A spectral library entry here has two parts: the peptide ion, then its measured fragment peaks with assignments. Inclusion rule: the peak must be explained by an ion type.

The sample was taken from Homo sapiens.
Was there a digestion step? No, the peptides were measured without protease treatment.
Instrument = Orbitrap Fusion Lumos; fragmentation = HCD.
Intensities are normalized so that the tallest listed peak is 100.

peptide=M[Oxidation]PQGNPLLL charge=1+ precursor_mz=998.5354
245.095 23 b2
309.154 27 b3-CH4SO
366.177 23 b4-CH4SO
373.155 27 b3
430.177 24 b4
455.322 40 y4
480.219 89 b5-CH4SO
526.207 22 b5-H2O
544.218 100 b5
690.359 31 b7-CH4SO
754.351 22 b7
803.442 31 b8-CH4SO
934.533 45 parent-CH4SO
Chance of being right: 99%

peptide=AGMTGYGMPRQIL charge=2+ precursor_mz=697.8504
136.076 30 immonium Y
159.076 8 internal-TG
290.117 8 internal-GMT
343.142 8 b4-H2O
361.154 10 b4
400.165 8 b5-H2O
418.177 11 b5
626.399 78 y5
757.439 14 y6
814.460 100 y7
977.524 49 y8
1034.545 90 y9
1135.595 40 y10
Chance of being right: 99%